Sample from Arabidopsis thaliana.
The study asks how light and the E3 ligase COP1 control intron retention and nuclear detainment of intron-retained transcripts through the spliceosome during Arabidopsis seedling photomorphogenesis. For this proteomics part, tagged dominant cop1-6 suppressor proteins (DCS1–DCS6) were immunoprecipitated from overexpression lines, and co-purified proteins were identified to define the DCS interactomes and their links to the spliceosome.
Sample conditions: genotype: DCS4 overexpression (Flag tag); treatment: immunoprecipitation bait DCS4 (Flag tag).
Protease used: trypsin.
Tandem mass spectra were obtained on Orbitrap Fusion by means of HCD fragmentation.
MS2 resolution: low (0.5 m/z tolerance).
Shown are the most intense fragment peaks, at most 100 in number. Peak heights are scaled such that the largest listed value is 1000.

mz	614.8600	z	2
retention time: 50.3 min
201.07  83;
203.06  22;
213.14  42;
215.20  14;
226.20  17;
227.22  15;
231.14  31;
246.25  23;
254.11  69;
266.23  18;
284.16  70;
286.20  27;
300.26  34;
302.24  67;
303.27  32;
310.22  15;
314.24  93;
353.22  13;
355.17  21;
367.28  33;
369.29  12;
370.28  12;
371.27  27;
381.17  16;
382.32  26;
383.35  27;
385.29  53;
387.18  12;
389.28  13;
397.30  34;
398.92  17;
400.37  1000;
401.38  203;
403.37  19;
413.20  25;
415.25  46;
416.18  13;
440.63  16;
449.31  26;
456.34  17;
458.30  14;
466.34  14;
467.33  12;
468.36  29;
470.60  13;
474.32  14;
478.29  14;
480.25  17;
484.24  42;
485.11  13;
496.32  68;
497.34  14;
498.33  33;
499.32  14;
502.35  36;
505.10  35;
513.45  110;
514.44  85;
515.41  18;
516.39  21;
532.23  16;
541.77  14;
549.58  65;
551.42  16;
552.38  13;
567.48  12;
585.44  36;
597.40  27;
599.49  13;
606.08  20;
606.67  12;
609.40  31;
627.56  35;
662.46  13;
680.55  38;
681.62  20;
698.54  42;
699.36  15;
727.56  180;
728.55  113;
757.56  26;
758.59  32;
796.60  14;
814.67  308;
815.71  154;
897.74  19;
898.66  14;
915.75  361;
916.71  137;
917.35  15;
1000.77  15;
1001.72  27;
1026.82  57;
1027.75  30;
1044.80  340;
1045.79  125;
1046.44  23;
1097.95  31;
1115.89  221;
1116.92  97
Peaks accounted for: y(2) (246.25); y(4) (400.37); y(5) (513.45); y(7) (727.56); y(8) (814.67); y(9) (915.75); y(10) (1044.80); y(11) (1115.89); b(3) (314.24); b(4) (415.25); b(5) (502.35); y(4)-H2O (382.32); y(4)-NH3 (383.35); y(5)-NH3 (496.32); y(10)-H2O (1026.82); b(4)-H2O (397.30); b(5)-H2O (484.24); b(7)-H2O (698.54); y(4) isotope (401.38); b(4) isotope (416.18); b(5)-H2O isotope (485.11); y(5)-NH3 isotope (497.34); b(7)-H2O isotope (699.36); y(8) isotope (815.71); y(9) isotope (916.71); y(10) isotope (1045.79); y(11) isotope (1116.92)
Peptide call: IAETSLTIPGVK (confidence 0.99)
PTMs: none
Share of listed intensity explained: 66%
Backbone bonds with an ion: 8 of 11
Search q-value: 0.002
Residues whose order the peaks leave open: L6-T7, P9-G10, V11-K12